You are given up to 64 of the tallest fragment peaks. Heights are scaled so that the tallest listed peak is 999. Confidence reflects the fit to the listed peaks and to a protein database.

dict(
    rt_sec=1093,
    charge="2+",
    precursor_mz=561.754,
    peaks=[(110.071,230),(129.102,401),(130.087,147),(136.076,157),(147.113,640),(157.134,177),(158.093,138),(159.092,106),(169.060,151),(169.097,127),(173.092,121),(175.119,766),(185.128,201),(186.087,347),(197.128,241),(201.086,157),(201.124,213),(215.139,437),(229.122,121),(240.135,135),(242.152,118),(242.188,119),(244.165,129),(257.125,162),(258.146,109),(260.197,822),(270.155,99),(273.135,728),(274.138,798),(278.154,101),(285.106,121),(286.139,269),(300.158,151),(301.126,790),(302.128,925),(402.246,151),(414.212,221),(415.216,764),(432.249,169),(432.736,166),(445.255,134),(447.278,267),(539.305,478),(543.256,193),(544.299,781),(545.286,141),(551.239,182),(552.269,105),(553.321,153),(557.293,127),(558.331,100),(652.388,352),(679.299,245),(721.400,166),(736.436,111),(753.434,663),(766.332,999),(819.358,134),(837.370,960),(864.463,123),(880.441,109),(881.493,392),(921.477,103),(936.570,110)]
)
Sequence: GDIASQNMMR
Match confidence: high, 99%
Modifications: none | Chemical formula: C43H75N15O16S2 | Calculated mass: 1121.4958 Da | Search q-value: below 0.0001 | Precursor neutral mass: 1121.493 Da | Residues the ladder does not order: G1-I3, N7-M9
Peak annotations: 766.332 is y6 | 837.370 is y7 | 175.119 is y1 | 286.139 is b3 | 679.299 is y5 | 551.239 is y4 | 158.093 is y1-17 | 819.358 is y7-18 | 258.146 is a3

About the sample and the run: Source organism: Bos taurus. Sample details: strain: Holstein; material: rumen epithelium. Digested with trypsin. Spectra were acquired by HCD fragmentation; the instrument was Q Exactive HF.